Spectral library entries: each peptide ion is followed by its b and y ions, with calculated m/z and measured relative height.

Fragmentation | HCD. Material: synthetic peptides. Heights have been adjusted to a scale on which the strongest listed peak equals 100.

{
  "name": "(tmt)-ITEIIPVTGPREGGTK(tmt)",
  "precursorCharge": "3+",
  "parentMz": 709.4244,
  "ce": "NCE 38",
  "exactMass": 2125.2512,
  "mz": [343.254, 376.276, 444.302, 477.323, 487.285, 515.796, 534.345, 566.320, 573.345, 591.366, 615.854, 664.380, 686.429, 703.932, 720.409, 720.922, 768.453, 777.464, 799.513, 841.986, 875.999, 892.509, 896.565, 973.563, 995.634, 1030.584, 1131.632, 1230.700, 1327.753, 1440.837, 1553.921, 1682.964, 1784.011],
  "y": [37, 21, 18, 6, 3, 3, 8, 6, 100, 26, 1, 27, 75, 2, 18, 9, 1, 8, 44, 3, 1, 16, 2, 3, 3, 6, 6, 4, 56, 9, 4, 2, 3],
  "ion": ["b1+", "y1+", "b2+", "y2+", "y7++", "y8++", "y3+", "y9++", "b3+", "y4+", "y10++", "y11++", "b4+", "b11++", "y5+", "y12++", "b12++", "y13++", "b5+", "y14++", "b15++", "y15++", "b6+", "y7+", "b7+", "y8+", "y9+", "y10+", "y11+", "y12+", "y13+", "y14+", "y15+"]
}

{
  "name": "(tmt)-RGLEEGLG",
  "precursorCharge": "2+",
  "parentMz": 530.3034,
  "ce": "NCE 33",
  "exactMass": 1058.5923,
  "mz": [189.123, 246.145, 343.213, 375.187, 386.271, 407.735, 436.245, 443.293, 492.787, 556.377, 685.419, 814.462, 871.484],
  "y": [19, 4, 38, 1, 4, 68, 100, 1, 80, 3, 7, 12, 40],
  "ion": ["y2+", "y3+", "b4++", "y4+", "b1+", "b5++", "b6++", "b2+", "b7++", "b3+", "b4+", "b5+", "b6+"]
}

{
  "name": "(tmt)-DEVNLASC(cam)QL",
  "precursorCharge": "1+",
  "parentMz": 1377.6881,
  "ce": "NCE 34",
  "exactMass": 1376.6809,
  "mz": [260.160, 345.197, 420.191, 474.240, 573.308, 687.351, 800.435, 871.472, 958.504, 1118.535, 1246.594],
  "y": [2, 34, 2, 57, 34, 100, 61, 47, 15, 6, 7],
  "ion": ["y2+", "b1+", "y3+", "b2+", "b3+", "b4+", "b5+", "b6+", "b7+", "b8+", "b9+"]
}

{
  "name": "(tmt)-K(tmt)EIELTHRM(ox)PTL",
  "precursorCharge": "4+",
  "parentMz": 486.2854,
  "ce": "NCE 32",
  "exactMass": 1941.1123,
  "mz": [132.102, 233.150, 294.218, 330.202, 358.739, 385.703, 415.281, 436.226, 437.268, 479.802, 489.301, 492.768, 536.344, 538.313, 557.290, 570.664, 586.868, 604.346, 633.339, 655.398, 770.398, 871.445],
  "y": [16, 3, 2, 6, 14, 7, 22, 3, 5, 100, 41, 2, 42, 22, 2, 1, 23, 11, 7, 3, 5, 1],
  "ion": ["y1+", "y2+", "b1++", "y3+", "b2++", "y6++", "b3++", "y7++", "b7+++", "b4++", "b8+++", "y8++", "b5++", "b9+++", "y9++", "b10+++", "b6++", "b11+++", "y5+", "b7++", "y6+", "y7+"]
}

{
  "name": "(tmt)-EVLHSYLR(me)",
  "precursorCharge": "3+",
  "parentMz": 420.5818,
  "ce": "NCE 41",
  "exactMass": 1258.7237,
  "mz": [189.135, 302.219, 345.190, 354.716, 359.213, 398.232, 458.281, 465.282, 552.314, 571.365, 689.373],
  "y": [27, 5, 4, 2, 100, 1, 72, 9, 33, 25, 5],
  "ion": ["y1+", "y2+", "y5++", "b4++", "b1+", "b5++", "b2+", "y3+", "y4+", "b3+", "y5+"]
}

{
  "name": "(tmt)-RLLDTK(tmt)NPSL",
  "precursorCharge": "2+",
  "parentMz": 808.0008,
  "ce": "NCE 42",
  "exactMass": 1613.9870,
  "mz": [219.134, 316.187, 386.271, 430.230, 499.355, 593.390, 612.439, 650.411, 698.937, 727.466, 742.453, 787.488, 828.514, 888.535, 1003.562, 1116.646, 1229.730, 1299.815],
  "y": [6, 11, 40, 2, 8, 10, 12, 34, 5, 100, 9, 5, 9, 18, 3, 4, 3, 5],
  "ion": ["y2+", "y3+", "b1+", "y4+", "b2+", "b6++", "b3+", "b7++", "b8++", "b4+", "b9++", "y5+", "b5+", "y6+", "y7+", "y8+", "y9+", "b7+"]
}

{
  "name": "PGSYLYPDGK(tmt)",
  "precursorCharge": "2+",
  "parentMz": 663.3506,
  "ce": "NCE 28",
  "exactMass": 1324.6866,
  "mz": [155.081, 242.114, 376.276, 404.724, 405.177, 433.297, 518.261, 548.324, 645.377, 681.324, 808.440, 921.524],
  "y": [3, 9, 3, 2, 15, 18, 17, 4, 100, 16, 27, 6],
  "ion": ["b2+", "b3+", "y1+", "y5++", "b4+", "y2+", "b5+", "y3+", "y4+", "b6+", "y5+", "y6+"]
}

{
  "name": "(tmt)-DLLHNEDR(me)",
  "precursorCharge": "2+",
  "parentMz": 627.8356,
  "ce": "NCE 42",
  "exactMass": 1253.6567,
  "mz": [189.135, 304.162, 345.197, 354.716, 411.737, 458.281, 476.258, 547.247, 571.365, 684.306, 708.424, 797.390, 822.467, 910.474, 1066.537],
  "y": [100, 17, 42, 12, 8, 35, 3, 5, 41, 9, 7, 6, 3, 11, 3],
  "ion": ["y1+", "y2+", "b1+", "b4++", "b5++", "b2+", "b6++", "y4+", "b3+", "y5+", "b4+", "y6+", "b5+", "y7+", "b7+"]
}